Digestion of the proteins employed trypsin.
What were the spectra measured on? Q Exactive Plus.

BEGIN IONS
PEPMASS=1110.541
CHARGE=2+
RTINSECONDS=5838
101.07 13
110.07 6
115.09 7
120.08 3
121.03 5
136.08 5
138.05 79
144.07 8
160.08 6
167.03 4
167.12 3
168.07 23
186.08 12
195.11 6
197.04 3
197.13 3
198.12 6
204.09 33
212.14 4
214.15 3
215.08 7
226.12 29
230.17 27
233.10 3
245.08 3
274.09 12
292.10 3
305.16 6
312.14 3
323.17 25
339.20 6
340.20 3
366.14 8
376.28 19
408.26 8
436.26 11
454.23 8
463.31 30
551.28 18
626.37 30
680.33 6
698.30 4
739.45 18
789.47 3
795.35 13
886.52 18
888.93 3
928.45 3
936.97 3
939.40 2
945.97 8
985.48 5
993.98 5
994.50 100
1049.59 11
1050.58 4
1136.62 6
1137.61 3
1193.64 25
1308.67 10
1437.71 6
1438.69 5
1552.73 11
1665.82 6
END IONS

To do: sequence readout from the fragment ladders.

Neutral precursor mass: 2219.067 Da, from m/z 1110.541 at charge 2+.

Stepping through the y ions from the C-terminus, beginning from water plus a proton (19.018):
y1 376.28: +357.26 = K(+229.16)
y2 463.31: +87.03 = S
y3 626.37: +163.06 = Y
y4 739.45: +113.08 = L/I
y5 886.52: +147.07 = F
y6 1049.59: +163.07 = Y
y7 1136.62: +87.03 = S
y8 1193.64: +57.02 = G
y9 1308.67: +115.03 = D
y10 1437.71: +129.04 = E
y11 1552.73: +115.02 = D
y12 1665.82: +113.09 = L/I
Last y ion to whole peptide (MH+): 554.25 = a stretch of undetermined residues

These steps get as far as <554.25>LDEDGSYFLYSK(+229.16), leaving the gaps open. L is written for L/I.

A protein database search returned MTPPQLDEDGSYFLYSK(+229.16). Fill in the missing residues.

554.25 Da is MTPPQ, whose residues add up to 554.252.
Its calculated mass is 2219.066 Da, and the precursor gives 2219.067.

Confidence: 99%
Annotated peaks: y1 at 376.28; y2 at 463.31; y3 at 626.37; y4 at 739.45; y5 at 886.52; y6 at 1049.59; y7 at 1136.62; y8 at 1193.64; y9 at 1308.67; y10 at 1437.71; y11 at 1552.73; y12 at 1665.82; y14 2+ at 945.97; y15 2+ at 994.50; b2 at 233.10; y13-NH3 2+ at 888.93; y14-H2O 2+ at 936.97; b2-H2O at 215.08; b3-H2O at 312.14; internal PP-CO at 167.12; internal PP at 195.11; internal PQ-CO at 198.12; internal PQ at 226.12; internal DE at 245.08; internal PPQ at 323.17; internal PQL at 339.20; internal PPQL at 436.26; internal PQLD at 454.23; internal PPQLD at 551.28; internal PPQLDE at 680.33; internal PQLDED at 698.30; imm Q at 101.07; imm F at 120.08; imm Y at 136.08; tag ion at 230.17